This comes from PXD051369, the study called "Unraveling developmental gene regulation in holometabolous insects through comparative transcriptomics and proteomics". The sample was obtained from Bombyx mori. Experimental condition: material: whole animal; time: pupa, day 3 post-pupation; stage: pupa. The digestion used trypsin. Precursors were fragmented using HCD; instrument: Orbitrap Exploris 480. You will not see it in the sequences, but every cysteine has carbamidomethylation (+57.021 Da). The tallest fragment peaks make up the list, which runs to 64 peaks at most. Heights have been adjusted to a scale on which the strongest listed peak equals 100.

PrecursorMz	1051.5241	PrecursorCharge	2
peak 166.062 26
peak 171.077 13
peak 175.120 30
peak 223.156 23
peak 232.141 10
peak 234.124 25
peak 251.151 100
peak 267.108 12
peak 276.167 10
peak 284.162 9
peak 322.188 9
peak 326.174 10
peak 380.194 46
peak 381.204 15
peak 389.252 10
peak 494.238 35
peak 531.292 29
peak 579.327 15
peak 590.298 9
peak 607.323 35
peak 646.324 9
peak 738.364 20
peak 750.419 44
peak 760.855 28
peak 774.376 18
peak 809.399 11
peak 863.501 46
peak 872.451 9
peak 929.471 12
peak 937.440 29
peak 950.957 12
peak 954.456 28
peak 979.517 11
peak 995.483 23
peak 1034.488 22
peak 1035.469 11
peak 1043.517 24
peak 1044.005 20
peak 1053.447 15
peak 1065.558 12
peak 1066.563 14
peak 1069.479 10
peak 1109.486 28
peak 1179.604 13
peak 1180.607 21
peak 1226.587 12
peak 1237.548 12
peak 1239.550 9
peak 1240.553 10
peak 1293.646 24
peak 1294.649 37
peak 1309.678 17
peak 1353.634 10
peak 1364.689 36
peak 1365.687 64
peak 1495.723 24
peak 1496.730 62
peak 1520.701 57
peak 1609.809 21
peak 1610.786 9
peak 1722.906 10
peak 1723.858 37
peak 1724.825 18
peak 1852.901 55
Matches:
- LHENLMANNSDLPTYLTR 99%
Elemental formula: C90H144N26O30S | Precursor mass error: +3.5 ppm | Share of listed intensity explained: 39% | Protein match: V-type proton ATPase subunit C (692828, Q2F673) | Residues: 86-103 | Protein's organism: Bombyx mori | Order not fixed by the main ion series: L1-H2, S10-D11, P13-Y15
Labelled peaks: 175.120 = y1; 223.156 = a2; 251.151 = b2; 276.167 = y2; 326.174 = int. DLP; 380.194 = b3; 389.252 = y3; 494.238 = b4; 579.327 = a5; 607.323 = b5; 738.364 = b6; 750.419 = y6; 809.399 = b7; 863.501 = y7; 1065.558 = y9; 1066.563 = y9 isotope; 1179.604 = y10; 1239.550 = b11; 1240.553 = b11 isotope; 1293.646 = y11; 1364.689 = y12; 1495.723 = y13